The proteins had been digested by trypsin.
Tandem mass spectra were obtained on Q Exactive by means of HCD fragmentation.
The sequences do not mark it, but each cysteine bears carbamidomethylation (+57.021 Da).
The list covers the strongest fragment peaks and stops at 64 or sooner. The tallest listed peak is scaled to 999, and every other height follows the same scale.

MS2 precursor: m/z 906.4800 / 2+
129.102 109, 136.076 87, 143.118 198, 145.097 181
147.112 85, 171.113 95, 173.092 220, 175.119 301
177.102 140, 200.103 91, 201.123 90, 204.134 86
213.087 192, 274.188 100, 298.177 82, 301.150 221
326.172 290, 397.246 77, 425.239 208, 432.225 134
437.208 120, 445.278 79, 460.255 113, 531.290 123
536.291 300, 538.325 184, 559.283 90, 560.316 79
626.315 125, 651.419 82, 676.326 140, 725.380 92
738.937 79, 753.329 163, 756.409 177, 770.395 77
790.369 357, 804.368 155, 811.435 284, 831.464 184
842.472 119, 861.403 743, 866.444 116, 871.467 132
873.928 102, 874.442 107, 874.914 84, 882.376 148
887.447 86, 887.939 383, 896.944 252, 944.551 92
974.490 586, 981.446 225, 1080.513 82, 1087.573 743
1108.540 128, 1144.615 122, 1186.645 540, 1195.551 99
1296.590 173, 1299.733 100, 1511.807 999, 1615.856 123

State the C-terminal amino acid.
It is arginine (R).

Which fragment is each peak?
y1 +R 175.119 | y2 +V 274.188 | y4 +GE 460.255 | y6 +SE 676.326 | y7 +N 790.369 | y8 +A 861.403 | y9 +L 974.490 | y10 +L 1087.573 | y11 +V 1186.645 | y12 +I 1299.733 | y14 +PD 1511.807 | y14^2 756.409 | b2 +TA 173.092 | b3 +Q 301.150 | b6 +PDI 626.315 | b7 +V 725.380 | y15-H2O^2 811.435 | a2 145.097 | int. AQ 200.103 | int. PD 213.087 | int. PDI 326.172 | int. PDIV 425.239 | int. PDIVL 538.325

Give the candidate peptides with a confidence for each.
* TAQPDIVLLANSEGEVR (confidence 99%)

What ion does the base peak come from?
The ion at m/z 1511.807 is y14, corresponding to the last 14 residues (PDIVLLANSEGEVR), charge 1+.

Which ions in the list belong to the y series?
y1, y2, y4, y6, y7, y8, y9, y10, y11, y12 and y14.

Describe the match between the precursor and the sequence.
Computed m/z 906.4785, giving +1.6 ppm error.